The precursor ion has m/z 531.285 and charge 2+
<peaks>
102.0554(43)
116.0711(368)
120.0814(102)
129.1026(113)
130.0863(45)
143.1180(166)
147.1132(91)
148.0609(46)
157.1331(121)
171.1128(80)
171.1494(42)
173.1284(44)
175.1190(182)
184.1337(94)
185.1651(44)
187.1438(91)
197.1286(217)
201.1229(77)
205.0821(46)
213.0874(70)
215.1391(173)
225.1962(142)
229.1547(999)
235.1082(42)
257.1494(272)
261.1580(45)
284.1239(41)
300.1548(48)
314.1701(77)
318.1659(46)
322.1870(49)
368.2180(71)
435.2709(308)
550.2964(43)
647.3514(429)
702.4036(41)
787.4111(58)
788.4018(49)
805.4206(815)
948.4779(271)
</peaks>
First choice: IE[Methyl]GTPDLFR (0.90)
Molecular formula: C48H76N12O15; Intensity explained: 61%; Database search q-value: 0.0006; Taxon: Bacillus subtilis; Precursor neutral mass: 1060.555 Da; Residues whose order the peaks leave open: none
Peak annotations: 120.0814 immonium F; 175.1190 y1+; 213.0874 internal PD; 229.1547 a2+; 257.1494 b2+; 261.1580 internal LF; 314.1701 b3+; 322.1870 y2+; 435.2709 y3+; 550.2964 y4+; 647.3514 y5+; 787.4111 y7-H2O+; 805.4206 y7+; 948.4779 y8+

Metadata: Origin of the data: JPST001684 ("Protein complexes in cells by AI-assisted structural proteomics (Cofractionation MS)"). The sample under study is from Bacillus subtilis subsp. subtilis str. 168. The protease used was trypsin. Analysis was carried out on Q Exactive.